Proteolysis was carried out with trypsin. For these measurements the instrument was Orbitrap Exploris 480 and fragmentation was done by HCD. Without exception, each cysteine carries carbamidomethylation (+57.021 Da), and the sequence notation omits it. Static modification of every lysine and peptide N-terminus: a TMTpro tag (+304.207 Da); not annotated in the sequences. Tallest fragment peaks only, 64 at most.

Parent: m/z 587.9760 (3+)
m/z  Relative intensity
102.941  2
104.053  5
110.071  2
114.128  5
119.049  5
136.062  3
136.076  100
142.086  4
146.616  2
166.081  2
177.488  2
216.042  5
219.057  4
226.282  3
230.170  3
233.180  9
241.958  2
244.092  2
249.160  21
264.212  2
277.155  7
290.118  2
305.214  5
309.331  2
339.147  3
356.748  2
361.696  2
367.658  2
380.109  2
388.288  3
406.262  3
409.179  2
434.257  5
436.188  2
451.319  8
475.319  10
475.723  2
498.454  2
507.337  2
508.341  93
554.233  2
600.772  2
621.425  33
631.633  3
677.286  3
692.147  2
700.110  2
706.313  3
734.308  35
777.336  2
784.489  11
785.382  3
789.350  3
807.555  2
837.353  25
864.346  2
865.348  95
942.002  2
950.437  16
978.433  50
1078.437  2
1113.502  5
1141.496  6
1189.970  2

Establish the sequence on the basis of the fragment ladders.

The precursor, m/z 587.9760 with charge state 3+, has neutral mass 1760.906 Da.

The y series is read from the C-terminus and starts from water plus a proton (19.018):
y1 451.319: +432.301 = K(+304.21)
y2 508.341: +57.022 = G
y3 621.425: +113.084 = L/I
y4 784.489: +163.064 = Y
Subtracting the last y ion from MH+: 977.42 = a gap, not read here

Here is the b series, read from the N-terminus and starting from a proton (1.007):
b1 434.257: +433.250 = E with the terminal +304.21
b2 677.286: +243.029 = Y(+79.97)
b3 734.308: +57.022 = G
b4 865.348: +131.040 = M
b5 978.433: +113.085 = L/I
b6 1141.496: +163.063 = Y
Step from the last b ion to MH+ less water: 602.41 = a gap, not read here

The assignment is EY[Phospho]GMIYLGK, and calculation gives its mass as 1760.907 Da. The masses do not tell L from I, so that choice is not read from the ladders.

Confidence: 99%
Fragment ions: 104.053 [immonium M], 136.076 [immonium Y], 216.042 [immonium Y(ph)], 249.160 [internal IY-CO], 277.155 [internal IY], 305.214 [intact tag], 406.262 [a1], 434.257 [b1], 451.319 [y1], 508.341 [y2], 621.425 [y3], 677.286 [b2], 706.313 [a3], 734.308 [b3], 784.489 [y4], 837.353 [a4], 865.348 [b4], 950.437 [a5], 978.433 [b5], 1113.502 [a6], 1141.496 [b6]